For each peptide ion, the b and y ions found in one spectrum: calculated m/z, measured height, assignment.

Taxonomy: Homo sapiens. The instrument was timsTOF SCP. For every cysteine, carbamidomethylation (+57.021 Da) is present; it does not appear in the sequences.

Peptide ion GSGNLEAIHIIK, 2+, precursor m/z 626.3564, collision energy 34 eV
260.1969 <361> <y2+>
316.1252 <378> <b4+>
373.2809 <322> <y3+>
429.2092 <452> <b5+>
510.3398 <999> <y4+>
558.2518 <319> <b6+>
623.4239 <309> <y5+>
629.2889 <312> <b7+>
694.4610 <765> <y6+>
742.3730 <368> <b8+>
823.5036 <348> <y7+>
879.4319 <514> <b9+>
936.5877 <192> <y8+>
992.5160 <303> <b10+>
1105.6000 <250> <b11+>
1107.6521 <114> <y10+>

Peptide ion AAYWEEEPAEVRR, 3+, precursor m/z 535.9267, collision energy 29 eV
306.1448 <518> <b3+>
364.2141 <861> <y6++>
428.7354 <671> <y7++>
430.2885 <523> <y3+>
493.2567 <481> <y8++>
557.7780 <999> <y9++>
650.8177 <592> <y10++>
727.4210 <407> <y6+>
732.3493 <560> <y11++>
767.8679 <602> <y12++>
985.5062 <159> <y8+>

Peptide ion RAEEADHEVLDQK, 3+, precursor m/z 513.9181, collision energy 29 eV
275.1714 <400> <y2+>
357.1881 <297> <b3+>
390.1983 <307> <y3+>
405.1805 <164> <b7++>
434.7298 <702> <y7++>
469.7018 <794> <b8++>
486.2307 <999> <b4+>
503.2824 <61> <y4+>
519.2360 <333> <b9++>
575.7780 <579> <b10++>
602.3508 <230> <y5+>
633.2915 <656> <b11++>
672.2947 <630> <b6+>
731.3934 <548> <y6+>
809.3536 <302> <b7+>
938.3962 <394> <b8+>

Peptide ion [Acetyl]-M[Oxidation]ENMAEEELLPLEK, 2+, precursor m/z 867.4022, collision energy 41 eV
276.1554 <999> <y2+>
389.2395 <515> <y3+>
433.1388 <947> <b3+>
486.2922 <947> <y4+>
564.1793 <492> <b4+>
599.3763 <373> <y5+>
635.2164 <388> <b5+>
712.4603 <425> <y6+>
764.2590 <626> <b6+>
841.5029 <470> <y7+>
893.3016 <373> <b7+>
970.5455 <500> <y8+>
1022.3441 <246> <b8+>
1415.7086 <261> <y12+>

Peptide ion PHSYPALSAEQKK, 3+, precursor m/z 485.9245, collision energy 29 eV
235.1190 <343> <b2+>
322.1510 <396> <b3+>
345.6927 <556> <y6++>
402.2347 <834> <y7++>
403.2664 <508> <y3+>
485.2143 <508> <b4+>
486.2797 <999> <y9++>
527.2536 <502> <b10++>
532.3090 <467> <y4+>
591.2829 <331> <b11++>
603.3461 <609> <y5+>
611.3273 <307> <y11++>
653.3042 <851> <b6+>
655.3304 <449> <b12++>
690.3781 <396> <y6+>
766.3882 <408> <b7+>
803.4622 <65> <y7+>
874.4993 <497> <y8+>
971.5520 <396> <y9+>

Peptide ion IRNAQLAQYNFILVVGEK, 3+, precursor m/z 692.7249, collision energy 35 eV
333.1768 <796> <y3+>
432.2453 <530> <y4+>
529.7907 <426> <b9++>
531.3137 <345> <y5+>
583.3311 <641> <b5+>
586.8122 <574> <b10++>
644.3978 <475> <y6+>
696.4152 <999> <b6+>
757.4818 <771> <y7+>
767.4523 <382> <b7+>
895.5108 <586> <b8+>

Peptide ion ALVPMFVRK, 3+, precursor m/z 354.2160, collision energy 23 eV
389.2256 <999> <y6++>
402.2823 <450> <y3+>
438.7598 <637> <y7++>
549.3508 <49> <y4+>
680.3912 <269> <y5+>
777.4440 <450> <y6+>

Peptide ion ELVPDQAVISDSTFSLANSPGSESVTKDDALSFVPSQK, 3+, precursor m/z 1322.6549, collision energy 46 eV
453.2582 <284> <y8++>
459.2562 <999> <y4+>
554.2820 <561> <b5+>
682.3406 <400> <b6+>
753.3777 <423> <b7+>
852.4462 <146> <b8+>
965.5302 <707> <b9+>
1254.6212 <361> <b12+>
1495.7092 <69> <b29++>

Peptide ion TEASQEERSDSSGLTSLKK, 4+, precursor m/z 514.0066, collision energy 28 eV
231.0975 <549> <b2+>
275.2078 <593> <y2+>
288.6894 <880> <y5++>
302.1347 <556> <b3+>
373.7422 <999> <y7++>
388.2918 <774> <y3+>
417.2582 <637> <y8++>
460.7742 <612> <y9++>
475.3239 <993> <y4+>
517.2253 <500> <b5+>
567.2389 <524> <b10++>
576.3715 <799> <y5+>
610.7549 <699> <b11++>
639.8542 <662> <y12++>
682.7817 <125> <b13++>
689.4556 <69> <y6+>
704.3755 <556> <y13++>
746.4771 <830> <y7+>
768.8969 <549> <y14++>
832.9261 <612> <y15++>
833.3635 <412> <b16++>
876.4421 <575> <y16++>
911.9607 <649> <y17++>
920.5411 <425> <y9+>

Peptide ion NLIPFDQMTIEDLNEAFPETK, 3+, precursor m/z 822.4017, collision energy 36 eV
228.1343 <633> <b2+>
248.1605 <914> <y2+>
341.2183 <999> <b3+>
377.2031 <940> <y3+>
474.2558 <881> <y4+>
621.3243 <758> <y5+>
692.3614 <137> <y6+>
700.3665 <934> <b6+>
703.3459 <771> <y12++>
819.3900 <568> <y14++>
821.4039 <522> <y7+>
828.4250 <176> <b7+>
935.4469 <588> <y8+>
959.4655 <509> <b8+>
1048.5310 <790> <y9+>
1060.5132 <385> <b9+>
1062.9933 <496> <y18++>
1119.5354 <503> <y19++>
1163.5579 <568> <y10+>
1292.6005 <359> <y11+>

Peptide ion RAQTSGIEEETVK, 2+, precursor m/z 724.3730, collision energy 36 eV
246.1812 <981> <y2+>
347.2289 <521> <y3+>
476.2715 <663> <y4+>
601.3052 <451> <b6+>
605.3141 <884> <y5+>
714.3893 <999> <b7+>
734.3567 <725> <y6+>
843.4319 <575> <b8+>
972.4745 <760> <b9+>
1101.5171 <504> <b10+>
1202.5648 <637> <b11+>
1301.6332 <424> <b12+>

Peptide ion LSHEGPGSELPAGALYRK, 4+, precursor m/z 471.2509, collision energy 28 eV
325.7029 <609> <y5++>
338.1823 <566> <b3+>
389.7321 <652> <y7++>
438.2585 <999> <y8++>
466.2773 <449> <y3+>
467.2249 <358> <b4+>
494.8005 <507> <y9++>
524.2463 <406> <b5+>
579.3613 <96> <y4+>
616.7990 <401> <b13++>
650.3984 <534> <y5+>
678.3206 <935> <b7+>
707.4199 <449> <y6+>
708.3857 <940> <y14++>
765.3526 <278> <b8+>
778.4570 <657> <y7+>
875.5098 <369> <y8+>
894.3952 <625> <b9+>
988.5938 <224> <y9+>
1007.4792 <433> <b10+>